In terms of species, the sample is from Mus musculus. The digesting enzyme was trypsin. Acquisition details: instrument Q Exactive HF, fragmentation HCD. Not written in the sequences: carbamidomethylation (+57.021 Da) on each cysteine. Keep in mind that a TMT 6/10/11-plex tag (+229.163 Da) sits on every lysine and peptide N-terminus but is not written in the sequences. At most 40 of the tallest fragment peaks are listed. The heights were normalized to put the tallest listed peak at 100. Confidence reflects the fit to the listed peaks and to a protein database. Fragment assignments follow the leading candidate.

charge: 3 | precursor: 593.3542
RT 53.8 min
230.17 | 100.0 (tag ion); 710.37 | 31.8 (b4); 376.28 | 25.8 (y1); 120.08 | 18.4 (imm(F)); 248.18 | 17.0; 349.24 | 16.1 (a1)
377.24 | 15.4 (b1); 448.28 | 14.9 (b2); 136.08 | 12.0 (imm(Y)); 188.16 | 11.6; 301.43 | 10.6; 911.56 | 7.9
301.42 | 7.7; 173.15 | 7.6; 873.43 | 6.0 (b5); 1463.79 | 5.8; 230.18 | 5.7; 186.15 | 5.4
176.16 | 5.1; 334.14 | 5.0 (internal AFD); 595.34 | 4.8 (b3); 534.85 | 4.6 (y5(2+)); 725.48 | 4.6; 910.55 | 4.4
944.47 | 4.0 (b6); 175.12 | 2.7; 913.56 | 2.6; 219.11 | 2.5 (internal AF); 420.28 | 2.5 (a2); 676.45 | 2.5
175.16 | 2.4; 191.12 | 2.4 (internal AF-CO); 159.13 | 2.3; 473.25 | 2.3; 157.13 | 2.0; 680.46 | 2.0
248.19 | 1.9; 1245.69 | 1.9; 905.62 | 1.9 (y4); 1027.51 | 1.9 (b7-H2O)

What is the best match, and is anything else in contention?
- FAFDYATKK (confidence 99%)